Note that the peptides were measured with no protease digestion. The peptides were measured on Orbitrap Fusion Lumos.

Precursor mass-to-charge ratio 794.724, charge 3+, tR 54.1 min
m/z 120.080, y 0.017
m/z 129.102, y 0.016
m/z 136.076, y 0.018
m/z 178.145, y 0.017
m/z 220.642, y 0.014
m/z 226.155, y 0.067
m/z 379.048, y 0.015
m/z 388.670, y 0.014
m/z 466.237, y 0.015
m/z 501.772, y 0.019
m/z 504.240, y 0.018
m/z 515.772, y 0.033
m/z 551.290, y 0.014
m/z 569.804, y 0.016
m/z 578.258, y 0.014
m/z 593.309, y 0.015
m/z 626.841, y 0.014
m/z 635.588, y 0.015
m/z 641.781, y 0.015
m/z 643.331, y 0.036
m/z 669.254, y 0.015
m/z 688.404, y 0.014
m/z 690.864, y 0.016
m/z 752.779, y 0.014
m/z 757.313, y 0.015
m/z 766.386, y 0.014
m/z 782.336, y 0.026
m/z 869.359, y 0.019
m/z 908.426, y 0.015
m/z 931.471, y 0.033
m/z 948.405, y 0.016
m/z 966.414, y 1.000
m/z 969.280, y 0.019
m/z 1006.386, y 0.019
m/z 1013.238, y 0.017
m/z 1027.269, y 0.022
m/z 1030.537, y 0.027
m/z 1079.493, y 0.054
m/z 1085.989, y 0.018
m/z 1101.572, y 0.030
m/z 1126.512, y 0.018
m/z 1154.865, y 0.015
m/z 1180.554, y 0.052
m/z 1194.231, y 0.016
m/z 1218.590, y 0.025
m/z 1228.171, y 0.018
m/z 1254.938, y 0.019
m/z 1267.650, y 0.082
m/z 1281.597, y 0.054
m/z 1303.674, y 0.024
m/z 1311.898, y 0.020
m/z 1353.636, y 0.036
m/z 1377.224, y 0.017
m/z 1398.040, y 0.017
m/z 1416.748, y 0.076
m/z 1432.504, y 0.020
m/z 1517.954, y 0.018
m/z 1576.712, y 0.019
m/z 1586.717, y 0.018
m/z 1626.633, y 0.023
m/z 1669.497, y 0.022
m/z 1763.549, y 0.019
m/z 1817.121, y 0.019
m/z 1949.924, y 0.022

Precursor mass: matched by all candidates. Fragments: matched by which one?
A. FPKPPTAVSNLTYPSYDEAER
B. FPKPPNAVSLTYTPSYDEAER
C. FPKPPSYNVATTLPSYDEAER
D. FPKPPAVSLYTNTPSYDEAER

(C)
b and y ions matched in the spectrum: 6 for A, 6 for B, 16 for C and 7 for D.

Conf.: confident
Peaks accounted for: [(120.08, "imm. F"), (136.08, "imm. Y"), (226.16, "internal PK"), (466.24, "b8^2"), (504.24, "y4"), (515.77, "b9^2"), (551.29, "b10^2"), (593.31, "b11-17^2"), (643.33, "b12-18^2"), (782.34, "y6"), (869.36, "y7"), (908.43, "y16^2"), (931.47, "b8"), (948.41, "y8-18"), (966.41, "y8"), (1030.54, "b9"), (1079.49, "y9"), (1101.57, "b10"), (1180.55, "y10"), (1281.60, "y11"), (1303.67, "b12"), (1416.75, "b13")]